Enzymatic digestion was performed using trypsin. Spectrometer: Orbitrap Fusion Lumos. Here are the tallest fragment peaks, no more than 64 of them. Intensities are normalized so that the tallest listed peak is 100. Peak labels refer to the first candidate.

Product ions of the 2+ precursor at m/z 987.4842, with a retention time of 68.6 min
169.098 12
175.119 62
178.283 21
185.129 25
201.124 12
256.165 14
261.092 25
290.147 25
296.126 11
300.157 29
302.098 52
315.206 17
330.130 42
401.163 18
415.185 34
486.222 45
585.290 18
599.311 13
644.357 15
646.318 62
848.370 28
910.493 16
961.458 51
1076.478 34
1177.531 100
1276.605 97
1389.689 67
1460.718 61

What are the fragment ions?
- y1, 175.119
- y2, 290.147
- y5, 646.318
- y7, 848.370
- y8, 961.458
- y9, 1076.478
- y10, 1177.531
- y11, 1276.605
- y12, 1389.689
- y13, 1460.718
- b3, 330.130
- b4, 401.163
- b6, 585.290
- internal AL, 185.129
- internal VT, 201.124
- internal ALA, 256.165
- internal DAL, 300.157
- internal DDA, 302.098
- internal DDAL, 415.185

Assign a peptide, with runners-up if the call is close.
VDDALALVTDLSDNLEDR, probability 90%

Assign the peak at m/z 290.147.
m/z 290.147 is due to y2, that is, the last 2 residues (DR), charge 1+.

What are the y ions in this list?
y1, y2, y5, y7, y8, y9, y10, y11, y12 and y13.

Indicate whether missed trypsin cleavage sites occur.
No missed cleavages.

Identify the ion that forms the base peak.
The ion y10 accounts for m/z 1177.531: the last 10 residues (TDLSDNLEDR), charge 1+.